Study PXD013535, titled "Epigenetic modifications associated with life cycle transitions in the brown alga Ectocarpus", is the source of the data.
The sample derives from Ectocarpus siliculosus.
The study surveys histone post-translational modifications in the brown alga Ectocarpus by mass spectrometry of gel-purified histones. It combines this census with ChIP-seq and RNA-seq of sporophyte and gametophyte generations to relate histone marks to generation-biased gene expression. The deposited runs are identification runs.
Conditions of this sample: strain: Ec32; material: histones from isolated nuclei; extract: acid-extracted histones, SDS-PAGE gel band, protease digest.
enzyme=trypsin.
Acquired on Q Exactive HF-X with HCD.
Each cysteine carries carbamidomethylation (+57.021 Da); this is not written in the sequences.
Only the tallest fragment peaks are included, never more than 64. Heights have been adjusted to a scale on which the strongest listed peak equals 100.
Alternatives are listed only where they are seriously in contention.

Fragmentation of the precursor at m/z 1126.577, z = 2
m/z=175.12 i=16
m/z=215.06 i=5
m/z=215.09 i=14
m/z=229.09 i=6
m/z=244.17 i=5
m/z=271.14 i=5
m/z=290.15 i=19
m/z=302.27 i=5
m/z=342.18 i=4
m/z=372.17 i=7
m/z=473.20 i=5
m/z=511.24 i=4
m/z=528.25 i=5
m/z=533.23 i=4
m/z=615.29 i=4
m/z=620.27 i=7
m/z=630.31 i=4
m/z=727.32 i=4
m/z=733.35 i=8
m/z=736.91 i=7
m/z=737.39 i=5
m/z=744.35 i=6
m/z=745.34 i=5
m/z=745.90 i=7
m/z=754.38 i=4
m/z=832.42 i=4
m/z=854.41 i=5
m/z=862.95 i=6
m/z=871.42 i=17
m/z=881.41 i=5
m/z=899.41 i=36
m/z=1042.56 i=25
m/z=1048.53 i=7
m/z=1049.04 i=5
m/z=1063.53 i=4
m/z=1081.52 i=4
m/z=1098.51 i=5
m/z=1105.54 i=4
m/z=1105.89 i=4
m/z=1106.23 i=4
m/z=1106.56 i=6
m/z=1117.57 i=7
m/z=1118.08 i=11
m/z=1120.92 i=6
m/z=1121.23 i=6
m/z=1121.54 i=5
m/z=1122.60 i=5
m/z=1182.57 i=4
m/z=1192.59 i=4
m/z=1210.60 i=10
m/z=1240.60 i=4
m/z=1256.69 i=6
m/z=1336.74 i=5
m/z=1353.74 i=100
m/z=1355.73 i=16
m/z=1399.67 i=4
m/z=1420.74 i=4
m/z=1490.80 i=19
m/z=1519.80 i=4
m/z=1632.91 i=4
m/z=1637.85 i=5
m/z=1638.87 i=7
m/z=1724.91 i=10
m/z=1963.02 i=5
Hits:
- GVNWASFHPTLPLVISGADDR	very strong
Mods: none
Calculated monoisotopic mass: 2251.1386 Da
Matched intensity: 72%
Cleavages seen: 14 of 20
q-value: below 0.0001
Protein match: Coatomer subunit alpha (CPC23, D8LL95)
Protein positions: 210-230
Observed mass: 2251.139 Da
Order not shown by the fragments: G1-V2, W4-A5, T10-L11, P12-L13, G17-D19
Peak identities:
  175.12 y1
  271.14 b3
  290.15 y2
  511.24 b5-NH3
  528.25 b5
  533.23 y5
  615.29 b6
  620.27 y6
  733.35 y7
  736.91 y14-H2O 2+
  737.39 y14-NH3 2+
  744.35 b7-H2O
  745.34 b7-NH3
  745.90 y14 2+
  832.42 y8
  862.95 y16 2+
  871.42 a8
  881.41 b8-H2O
  899.41 b8
  1042.56 y10
  1048.53 y19 2+
  1117.57 p-H2O 2+
  1118.08 p-NH3 2+
  1192.59 b11-H2O
  1210.60 b11
  1256.69 y12
  1336.74 y13-NH3
  1353.74 y13
  1420.74 b13
  1490.80 y14
  1519.80 b14
  1632.91 b15
  1637.85 y15
  1638.87 y15 isotope
  1724.91 y16
  1963.02 b19